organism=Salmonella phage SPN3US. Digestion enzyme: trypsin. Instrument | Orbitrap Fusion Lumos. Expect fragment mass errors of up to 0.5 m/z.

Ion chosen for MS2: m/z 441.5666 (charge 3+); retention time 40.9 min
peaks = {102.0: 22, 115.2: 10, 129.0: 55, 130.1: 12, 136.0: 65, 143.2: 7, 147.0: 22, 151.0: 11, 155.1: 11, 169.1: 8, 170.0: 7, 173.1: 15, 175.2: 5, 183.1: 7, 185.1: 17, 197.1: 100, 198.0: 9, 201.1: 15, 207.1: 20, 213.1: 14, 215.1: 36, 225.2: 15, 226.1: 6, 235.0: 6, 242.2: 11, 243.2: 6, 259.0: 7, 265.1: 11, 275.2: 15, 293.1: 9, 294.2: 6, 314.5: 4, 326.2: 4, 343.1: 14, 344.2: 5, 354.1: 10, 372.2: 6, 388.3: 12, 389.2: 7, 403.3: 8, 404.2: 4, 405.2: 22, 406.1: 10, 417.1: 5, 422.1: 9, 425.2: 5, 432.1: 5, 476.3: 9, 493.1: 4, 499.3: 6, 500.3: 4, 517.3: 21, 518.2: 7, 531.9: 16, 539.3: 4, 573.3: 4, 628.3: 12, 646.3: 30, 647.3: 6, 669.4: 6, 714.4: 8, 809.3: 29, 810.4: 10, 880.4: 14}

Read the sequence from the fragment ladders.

Precursor neutral mass is 1321.678 Da (m/z 441.5666, charge state 3+).

y ions read from the C-terminal end; the starting point is water plus a proton (19.018):
y1 147.0: +128.0 = K/Q
y2 275.2: +128.2 = K/Q
y3 388.3: +113.1 = L/I
y4 517.3: +129.0 = E
y5 646.3: +129.0 = E
y6 809.3: +163.0 = Y
y7 880.4: +71.1 = A
Taking the last y ion from MH+ leaves 442.3 = an unread stretch

What the steps support is [gap 442.3]AYEEL(K/Q)(K/Q); they leave the rest open. Mass does not tell L from I, so L stands for either.

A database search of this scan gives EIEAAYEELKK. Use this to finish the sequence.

- EIEA: calculated 442.206, observed 442.3
The whole peptide comes to 1321.677 Da, against 1321.678 measured.

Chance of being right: 99%
Peak identities: immonium Y = 136.0 | y_1-H2O = 129.0 | a_2 = 215.1 | y_5 = 646.3 | y_6 = 809.3 | a_1 = 102.0 | y_1 = 147.0 | y_6^2 = 405.2 | y_4 = 517.3 | y_9-H2O^2 = 531.9 | y_2 = 275.2 | y_7 = 880.4 | y_3 = 388.3 | y_5-H2O = 628.3 | b_3-H2O = 354.1 | y_6 isotope = 810.4 | y_8^2 = 476.3 | y_4 isotope = 518.2 | y_4-H2O = 499.3 | y_5 isotope = 647.3 | b_3 = 372.2 | b_4-H2O = 425.2